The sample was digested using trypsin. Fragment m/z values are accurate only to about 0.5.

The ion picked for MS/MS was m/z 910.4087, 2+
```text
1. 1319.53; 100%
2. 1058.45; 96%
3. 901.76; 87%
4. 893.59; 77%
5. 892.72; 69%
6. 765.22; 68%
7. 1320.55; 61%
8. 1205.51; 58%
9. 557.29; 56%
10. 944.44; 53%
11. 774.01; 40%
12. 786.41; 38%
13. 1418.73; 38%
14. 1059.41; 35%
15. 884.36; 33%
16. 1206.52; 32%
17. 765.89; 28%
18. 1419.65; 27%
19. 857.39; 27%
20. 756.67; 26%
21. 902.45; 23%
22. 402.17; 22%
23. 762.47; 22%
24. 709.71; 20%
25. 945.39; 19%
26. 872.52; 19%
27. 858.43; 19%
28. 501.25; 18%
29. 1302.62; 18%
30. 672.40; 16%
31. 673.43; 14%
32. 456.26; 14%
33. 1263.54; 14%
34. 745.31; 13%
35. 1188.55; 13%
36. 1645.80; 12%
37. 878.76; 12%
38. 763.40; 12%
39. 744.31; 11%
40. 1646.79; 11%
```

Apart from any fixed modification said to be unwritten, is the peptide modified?
Modifications to report: none.

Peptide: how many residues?
Length: 16 residues.

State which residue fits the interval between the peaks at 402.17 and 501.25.
The peaks are 99.08 apart, matching valine (V) with residue mass 99.07.

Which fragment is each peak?
y4 456.26, y5 +T 557.29, y6 +D 672.40, y7 +N 786.41, y8 +A 857.39, y9 +S 944.44, y10 +N 1058.45, y11 +F 1205.51, y12 +N 1319.53, y13 +V 1418.73, y13(2+) 709.71, y14(2+) +Q 774.01, b3 +SWQ 402.17, b4 +V 501.25, b6 +NF 762.47, b11 1263.54, b15 1645.80, y11-NH3 1188.55, y12-NH3 1302.62, b6-H2O 744.31, b6-NH3 745.31, precursor-H2O(2+) 901.76, b6 isotope 763.40, y10 isotope 1059.41, y11 isotope 1206.52, y12 isotope 1320.55, y13 isotope 1419.65, b15 isotope 1646.79

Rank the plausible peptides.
{"SWQVNFNSANDTSGHR": "secure"}

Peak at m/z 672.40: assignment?
Ion: y6. m/z: 672.40. Corresponds to the last 6 residues (DTSGHR), charge 1+.

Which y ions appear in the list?
y4, y5, y6, y7, y8, y9, y10, y11, y12, y13 and y14.

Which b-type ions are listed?
b3, b4, b6, b11 and b15.